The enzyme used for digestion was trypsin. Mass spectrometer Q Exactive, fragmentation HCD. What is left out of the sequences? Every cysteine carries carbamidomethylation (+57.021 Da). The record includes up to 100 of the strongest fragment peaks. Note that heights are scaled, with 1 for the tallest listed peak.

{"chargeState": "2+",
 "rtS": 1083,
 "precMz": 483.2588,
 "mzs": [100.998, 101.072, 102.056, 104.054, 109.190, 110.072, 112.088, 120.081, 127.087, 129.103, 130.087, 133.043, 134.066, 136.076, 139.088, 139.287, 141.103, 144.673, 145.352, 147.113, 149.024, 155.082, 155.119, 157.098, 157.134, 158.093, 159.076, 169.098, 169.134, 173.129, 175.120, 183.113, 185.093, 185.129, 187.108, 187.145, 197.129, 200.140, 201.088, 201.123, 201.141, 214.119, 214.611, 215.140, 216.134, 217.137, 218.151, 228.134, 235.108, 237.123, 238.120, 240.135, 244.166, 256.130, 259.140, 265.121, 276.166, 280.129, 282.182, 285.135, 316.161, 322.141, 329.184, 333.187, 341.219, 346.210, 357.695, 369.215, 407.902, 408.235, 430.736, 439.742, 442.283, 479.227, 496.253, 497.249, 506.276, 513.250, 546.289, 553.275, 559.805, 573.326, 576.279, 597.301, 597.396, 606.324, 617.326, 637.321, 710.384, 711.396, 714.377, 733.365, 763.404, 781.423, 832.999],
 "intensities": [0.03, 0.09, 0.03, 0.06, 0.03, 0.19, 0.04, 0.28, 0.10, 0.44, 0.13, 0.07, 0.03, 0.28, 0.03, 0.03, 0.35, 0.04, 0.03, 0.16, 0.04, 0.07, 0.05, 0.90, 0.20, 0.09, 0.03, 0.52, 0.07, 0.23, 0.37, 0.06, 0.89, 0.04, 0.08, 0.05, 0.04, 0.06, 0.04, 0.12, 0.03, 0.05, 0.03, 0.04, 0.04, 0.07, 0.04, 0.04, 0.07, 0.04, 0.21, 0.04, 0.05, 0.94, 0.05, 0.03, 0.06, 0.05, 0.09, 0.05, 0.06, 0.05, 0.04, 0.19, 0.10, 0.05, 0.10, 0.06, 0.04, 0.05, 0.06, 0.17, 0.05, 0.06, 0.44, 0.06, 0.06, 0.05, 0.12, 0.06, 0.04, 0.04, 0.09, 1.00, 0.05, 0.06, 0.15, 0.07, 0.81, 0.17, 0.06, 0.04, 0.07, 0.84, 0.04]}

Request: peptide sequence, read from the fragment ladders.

The precursor is at m/z 483.2588, its charge is 2+, and its neutral mass is 964.503 Da.

The y ions, taken from the C-terminus, build up from water plus a proton (19.018):
y1 175.120: +156.102 = R
y2 276.166: +101.046 = T
y3 333.187: +57.021 = G
y4 496.253: +163.066 = Y
y5 597.301: +101.048 = T
y6 710.384: +113.083 = L/I
y7 781.423: +71.039 = A
Step from the last y ion to MH+: 184.09 = a gap that may be P + S (this step gives no order)

b series from the N-terminal end, starting value H+ (1.007):
b2 185.093: +184.086 = a gap that may be P + S (this step gives no order)
b3 256.130: +71.037 = A
b4 369.215: +113.085 = L/I

Together the steps give [184.086]ALTYGTR, with each open stretch written as its mass. I and L are not distinguished.

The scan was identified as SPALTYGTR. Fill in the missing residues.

184.086 = SP (calculated 184.085)
Calculated mass 964.498 Da; observed 964.503 Da.

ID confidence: fairly confident, 90%
Assignments: 112.09 (immonium R-NH3), 136.08 (immonium Y), 141.10 (PA-CO internal), 157.10 (a2), 157.13 (AL-CO internal), 158.09 (y1-NH3), 159.08 (GT internal), 169.10 (PA internal), 175.12 (y1), 185.09 (b2), 185.13 (AL internal), 187.15 (LT-CO internal), 197.13 (LT-H2O internal), 215.14 (LT internal), 228.13 (a3), 237.12 (TY-CO internal), 238.12 (b3-H2O), 256.13 (b3), 259.14 (y2-NH3), 265.12 (TY internal), 276.17 (y2), 282.18 (PAL internal), 316.16 (y3-NH3), 322.14 (TYG internal), 333.19 (y3), 341.22 (a4), 369.22 (b4), 430.74 (y8-H2O++), 439.74 (y8++), 479.23 (y4-NH3), 496.25 (y4), 597.30 (y5), 710.38 (y6), 781.42 (y7)